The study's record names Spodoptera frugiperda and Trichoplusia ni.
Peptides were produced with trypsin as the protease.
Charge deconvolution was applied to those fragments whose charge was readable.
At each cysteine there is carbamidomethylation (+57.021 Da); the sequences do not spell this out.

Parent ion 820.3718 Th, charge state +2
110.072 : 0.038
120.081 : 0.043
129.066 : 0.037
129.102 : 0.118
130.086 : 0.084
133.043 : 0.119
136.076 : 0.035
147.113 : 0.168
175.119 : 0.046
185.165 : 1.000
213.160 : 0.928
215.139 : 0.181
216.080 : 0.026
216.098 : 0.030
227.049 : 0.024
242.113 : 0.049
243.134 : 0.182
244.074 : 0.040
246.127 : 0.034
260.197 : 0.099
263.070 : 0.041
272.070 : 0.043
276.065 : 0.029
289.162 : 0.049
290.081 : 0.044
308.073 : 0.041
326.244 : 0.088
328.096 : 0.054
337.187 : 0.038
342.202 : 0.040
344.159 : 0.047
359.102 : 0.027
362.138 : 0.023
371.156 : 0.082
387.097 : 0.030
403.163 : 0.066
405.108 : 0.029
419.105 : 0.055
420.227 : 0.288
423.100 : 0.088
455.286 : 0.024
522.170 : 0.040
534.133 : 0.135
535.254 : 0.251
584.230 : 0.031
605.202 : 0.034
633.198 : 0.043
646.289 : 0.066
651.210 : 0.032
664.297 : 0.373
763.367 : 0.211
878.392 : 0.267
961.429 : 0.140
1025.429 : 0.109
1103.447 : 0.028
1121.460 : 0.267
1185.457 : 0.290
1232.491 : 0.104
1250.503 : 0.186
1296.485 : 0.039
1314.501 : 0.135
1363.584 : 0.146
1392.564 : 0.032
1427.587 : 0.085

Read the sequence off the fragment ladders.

Neutral precursor mass: 1638.729 Da, from m/z 820.3718 at charge 2+.

The y-ion series, read from the C-terminus, with a start of 19.018 (water plus a proton):
y1 147.113: +128.095 = K
y2 260.197: +113.084 = L/I
y3 420.227: +160.030 = C(+57.02)
y4 535.254: +115.027 = D
y5 664.297: +129.043 = possibly E
y6 763.367: +99.070 = V
y7 878.392: +115.025 = D
y8 1025.429: +147.037 = M(+15.99)
y9 1185.457: +160.028 = C(+57.02)
y10 1314.501: +129.044 = E
y11 1427.587: +113.086 = L/I
Last y ion to whole peptide (MH+): 212.15 = a gap, perhaps L/I + V

b ions, from the N-terminus, starting at a proton (1.007):
b2 213.160: +212.153 = a gap, perhaps L/I + V
b3 326.244: +113.084 = L/I
b4 455.286: +129.042 = E

Putting the steps together: [212.153]LECM[Oxidation]DV[129.043]DCLK. This is not a full sequence. Leu and Ile weigh the same, so both are written L.

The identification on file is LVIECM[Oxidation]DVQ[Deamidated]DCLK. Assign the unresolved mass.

- LV: calculated 212.152, observed 212.153
- Q[Deamidated]: calculated 129.043, observed 129.043
Whole peptide: calculated 1638.730 Da, measured 1638.729.

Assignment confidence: firm
Labelled peaks: y1 (147.113), y2 (260.197), y3 (420.227), y4 (535.254), y5 (664.297), y6 (763.367), y7 (878.392), y8 (1025.429), y9 (1185.457), y10 (1314.501), y11 (1427.587), b2 (213.160), b3 (326.244), b4 (455.286), y1-H2O (129.102), y1-NH3 (130.086), y5-H2O (646.289), y8-CH4SO (961.429), y9-CH4SO (1121.460), y9-H2O++ (584.230), y10-CH4SO (1250.503), y10-H2O (1296.485), y11-CH4SO (1363.584), a2 (185.165), internal-IE-CO (215.139), internal-IE (243.134), internal-M[Oxidation]D (263.070), internal-EC-H2O (272.070), internal-DC (276.065), internal-EC (290.081), internal-CM[Oxidation] (308.073), internal-VIE (342.202), internal-M[Oxidation]DV (362.138), internal-IEC (403.163), internal-Q[Deamidated]DC (405.108), internal-CM[Oxidation]D (423.100), internal-CM[Oxidation]DV (522.170), C(cam) immonium (133.043)